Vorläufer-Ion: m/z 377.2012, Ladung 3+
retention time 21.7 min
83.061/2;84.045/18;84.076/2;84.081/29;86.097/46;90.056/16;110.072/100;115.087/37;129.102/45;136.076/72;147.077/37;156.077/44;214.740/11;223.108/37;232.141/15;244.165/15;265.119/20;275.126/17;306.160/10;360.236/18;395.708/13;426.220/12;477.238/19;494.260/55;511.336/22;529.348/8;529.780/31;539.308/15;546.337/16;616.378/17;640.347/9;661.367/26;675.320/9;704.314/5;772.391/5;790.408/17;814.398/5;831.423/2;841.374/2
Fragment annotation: 306.160 [y2], 675.320 [y6], 831.423 [y7], 494.260 [y9++], 529.780 [y10++], 814.398 [y7-NH3], 115.087 [a2], 84.045 [imm. Q-NH3]
Best match: AAGVRGPSQMR
Conf.: firm, 99%
Chemical formula: C45H80N18O14S
Error: -0.4 ppm
Explained intensity: 19%
Backbone bonds with an ion: 5 of 10
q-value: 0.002
From protein: Zinc finger CCCH-type antiviral protein 1 (Zc3hav1, Q3UPF5)
Residues: 312-322
Organism: Mus musculus
Precursor neutral mass: 1128.582 Da

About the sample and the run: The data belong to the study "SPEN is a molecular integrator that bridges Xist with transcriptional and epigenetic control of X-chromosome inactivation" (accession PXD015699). The sample material stems from Mus musculus. Conditions of this sample: material: nuclear extract; extract: GFP-trap immunoprecipitate. The enzyme used for digestion was trypsin. How were the spectra acquired? On Q Exactive HF-X, using HCD.